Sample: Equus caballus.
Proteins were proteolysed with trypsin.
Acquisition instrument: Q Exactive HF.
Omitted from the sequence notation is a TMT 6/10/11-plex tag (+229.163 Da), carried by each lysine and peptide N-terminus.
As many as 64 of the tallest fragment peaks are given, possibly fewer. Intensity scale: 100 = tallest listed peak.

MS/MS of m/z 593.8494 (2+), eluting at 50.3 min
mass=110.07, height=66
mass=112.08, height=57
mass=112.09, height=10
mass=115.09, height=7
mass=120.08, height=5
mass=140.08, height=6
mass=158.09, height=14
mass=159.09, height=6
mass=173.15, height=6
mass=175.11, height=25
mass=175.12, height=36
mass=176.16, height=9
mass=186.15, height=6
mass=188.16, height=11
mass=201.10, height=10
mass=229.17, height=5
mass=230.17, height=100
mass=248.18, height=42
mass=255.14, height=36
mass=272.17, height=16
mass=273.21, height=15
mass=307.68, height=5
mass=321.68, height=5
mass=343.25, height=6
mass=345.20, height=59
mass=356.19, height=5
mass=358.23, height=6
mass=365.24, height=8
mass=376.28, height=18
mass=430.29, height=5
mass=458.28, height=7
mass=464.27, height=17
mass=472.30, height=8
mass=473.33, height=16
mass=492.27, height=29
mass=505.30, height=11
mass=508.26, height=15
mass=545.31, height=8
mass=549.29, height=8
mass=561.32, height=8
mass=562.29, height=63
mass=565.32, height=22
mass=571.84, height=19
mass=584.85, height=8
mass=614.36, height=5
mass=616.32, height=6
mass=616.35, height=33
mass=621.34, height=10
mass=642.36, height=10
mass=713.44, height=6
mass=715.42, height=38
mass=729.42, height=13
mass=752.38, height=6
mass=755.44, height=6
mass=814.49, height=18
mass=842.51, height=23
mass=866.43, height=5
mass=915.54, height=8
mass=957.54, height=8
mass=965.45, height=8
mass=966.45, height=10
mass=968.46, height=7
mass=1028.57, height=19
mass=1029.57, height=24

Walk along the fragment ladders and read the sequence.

The neutral mass of the precursor (m/z 593.8494, 2+) is 1185.684 Da.

The y-ion series, read from the C-terminus, with a start of 19.018 (water plus a proton):
y1 175.12: +156.10 = R
y2 272.17: +97.05 = P
y 729.42: +457.25 = a gap (residues unknown)
y 842.51: +113.09 = L/I
From: last y ion; to: whole peptide (MH+); difference: 344.18 = D with the terminal +229.16

The b-ion series, read from the N-terminus, with a start of 1.007 (one proton):
b1 345.20: +344.19 = D with the terminal +229.16
b2 458.28: +113.08 = L/I
b3 545.31: +87.03 = S
b4 616.35: +71.04 = A
b5 715.42: +99.07 = V
b6 814.49: +99.07 = V
b7 915.54: +101.05 = T
Gap from the last b ion to MH+ - H2O: 253.14 = possibly P + R (order not shown)

Peptide matched to the spectrum: DISAVVTPR, computed mass 1185.692 Da. Caveat: nothing in these steps tells L from I.

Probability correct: 0.99
What each peak is: 175.12 y1, 272.17 y2, 729.42 y7, 842.51 y8, 345.20 b1, 458.28 b2, 545.31 b3, 616.35 b4, 715.42 b5, 814.49 b6, 915.54 b7, 158.09 y1-NH3, 255.14 y2-NH3, 356.19 y3-NH3, 430.29 a2, 584.85 precursor-H2O 2+, 112.09 R-NH3 immonium, 230.17 cleaved tag